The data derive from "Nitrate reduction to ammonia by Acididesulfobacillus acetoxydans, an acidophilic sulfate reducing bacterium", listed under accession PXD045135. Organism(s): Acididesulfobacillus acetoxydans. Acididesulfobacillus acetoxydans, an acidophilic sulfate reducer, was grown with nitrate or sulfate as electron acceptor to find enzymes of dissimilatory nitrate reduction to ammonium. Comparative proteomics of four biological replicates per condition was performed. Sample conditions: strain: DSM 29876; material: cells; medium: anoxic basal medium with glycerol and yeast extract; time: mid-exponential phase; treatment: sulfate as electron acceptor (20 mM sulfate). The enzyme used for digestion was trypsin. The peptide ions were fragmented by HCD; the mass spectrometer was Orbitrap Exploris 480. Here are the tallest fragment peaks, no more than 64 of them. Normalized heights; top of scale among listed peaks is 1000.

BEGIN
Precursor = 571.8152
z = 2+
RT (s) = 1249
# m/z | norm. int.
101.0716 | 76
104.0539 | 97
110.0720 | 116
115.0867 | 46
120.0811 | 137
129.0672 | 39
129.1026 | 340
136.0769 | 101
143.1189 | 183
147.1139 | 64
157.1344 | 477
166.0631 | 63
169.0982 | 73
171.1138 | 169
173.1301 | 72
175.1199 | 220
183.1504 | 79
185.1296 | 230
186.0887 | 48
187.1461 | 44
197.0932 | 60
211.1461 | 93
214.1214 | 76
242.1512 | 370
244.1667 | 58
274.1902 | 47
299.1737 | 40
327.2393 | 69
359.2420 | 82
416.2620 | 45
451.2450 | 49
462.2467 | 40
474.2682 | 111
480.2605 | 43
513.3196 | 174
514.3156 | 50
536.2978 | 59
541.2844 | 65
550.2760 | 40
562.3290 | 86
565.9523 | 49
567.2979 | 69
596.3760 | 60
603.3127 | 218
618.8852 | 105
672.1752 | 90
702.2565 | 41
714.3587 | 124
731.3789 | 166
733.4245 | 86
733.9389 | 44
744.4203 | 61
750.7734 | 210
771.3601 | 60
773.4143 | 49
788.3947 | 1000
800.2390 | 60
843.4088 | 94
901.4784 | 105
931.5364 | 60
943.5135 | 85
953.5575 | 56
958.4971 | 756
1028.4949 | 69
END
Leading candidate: ALGLGQEDLAR
Reliability: 99%
Modified residues: none; Formula: C48H83N15O17; Calculated mass: 1141.6091 Da; Precursor mass error: +5.9 ppm; From protein: Phage shock protein A (IM30), suppresses sigma54-dependent transcription (DEACI_1520, A0A8S0XXA0); Species: Acididesulfobacillus acetoxydans; Observed mass: 1141.616 Da; Order not shown by the fragments: L9-A10
Matched peaks:
| m/z | ion |
|---|---|
| 101.0716 | imm Q |
| 143.1189 | int LG-CO |
| 157.1344 | a2 |
| 171.1138 | int LG |
| 175.1199 | y1 |
| 185.1296 | b2 |
| 186.0887 | int GQ |
| 242.1512 | b3 |
| 299.1737 | int LGQ |
| 359.2420 | y3 |
| 451.2450 | y8 2+ |
| 474.2682 | y4 |
| 536.2978 | y10 2+ |
| 603.3127 | y5 |
| 731.3789 | y6 |
| 771.3601 | y7-NH3 |
| 788.3947 | y7 |
| 901.4784 | y8 |
| 958.4971 | y9 |